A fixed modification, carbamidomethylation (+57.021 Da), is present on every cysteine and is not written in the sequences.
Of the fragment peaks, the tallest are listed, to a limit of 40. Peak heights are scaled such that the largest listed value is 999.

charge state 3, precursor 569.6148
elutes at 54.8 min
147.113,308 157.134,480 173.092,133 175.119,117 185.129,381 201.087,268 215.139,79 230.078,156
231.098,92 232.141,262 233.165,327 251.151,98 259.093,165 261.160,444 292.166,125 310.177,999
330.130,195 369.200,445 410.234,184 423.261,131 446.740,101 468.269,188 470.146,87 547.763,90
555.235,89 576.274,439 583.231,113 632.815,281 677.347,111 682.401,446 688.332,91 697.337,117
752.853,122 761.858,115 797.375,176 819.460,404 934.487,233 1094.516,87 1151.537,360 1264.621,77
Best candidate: IAEELGCDHITVHGR
Estimated confidence: moderate, 70%
Competing matches: IAEEIGCDHITVHGR (very weak, 25%)
The sequence fits with Ile and with Leu.
Neutral mass: 1705.823 Da
Labelled peaks (first sequence):
157.134 → a2
173.092 → internal AE-CO
175.119 → y1
185.129 → b2
201.087 → internal AE
215.139 → internal IT
231.098 → internal EE-CO
232.141 → y2
251.151 → internal HI
259.093 → internal EE
330.130 → internal AEE
369.200 → y3
410.234 → y7 2+
468.269 → y4
470.146 → internal GCDH
547.763 → y9 2+
576.274 → y10 2+
632.815 → y11 2+
682.401 → y6
688.332 → y12-H2O 2+
697.337 → y12 2+
752.853 → y13-H2O 2+
761.858 → y13 2+
797.375 → y14 2+
819.460 → y7
934.487 → y8
1094.516 → y9
1151.537 → y10
1264.621 → y11

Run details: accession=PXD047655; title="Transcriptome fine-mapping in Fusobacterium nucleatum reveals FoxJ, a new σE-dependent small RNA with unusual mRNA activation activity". The origin of the sample is Fusobacterium nucleatum subsp. nucleatum ATCC 23726. Peptides were generated by digestion with trypsin. The fragmentation method was HCD, and the measurements were made on Orbitrap Fusion.